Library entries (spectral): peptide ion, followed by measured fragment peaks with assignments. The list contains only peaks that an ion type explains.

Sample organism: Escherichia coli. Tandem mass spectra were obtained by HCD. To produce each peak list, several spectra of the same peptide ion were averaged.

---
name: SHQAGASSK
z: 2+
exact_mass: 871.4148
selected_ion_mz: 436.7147
peaks:
  84.081: 203  # imm K-NH3
  101.071: 26  # imm Q
  101.108: 22  # imm K
  110.072: 191  # imm H
  129.102: 288  # y(1)-H2O
  130.086: 130  # y(1)-NH3
  147.113: 203  # y(1)
  197.104: 192  # a(2)
  207.088: 63  # b(2)-H2O
  216.134: 55  # y(2)-H2O
  225.098: 999  # b(2)
  234.145: 131  # y(2)
  266.125: 35  # int HQ
  321.177: 93  # y(3)
  335.147: 34  # b(3)-H2O
  353.157: 142  # b(3)
  393.199: 181  # y(8)²⁺
  424.194: 33  # b(4)
  427.709: 32  # precursor-H2O²⁺
  428.203: 46  # precursor-NH3²⁺
  449.235: 90  # y(5)
  520.273: 184  # y(6)
  552.252: 37  # b(6)
  630.320: 70  # y(7)-H2O
  631.306: 174  # y(7)-NH3
  648.331: 156  # y(7)
Estimated confidence: 0.99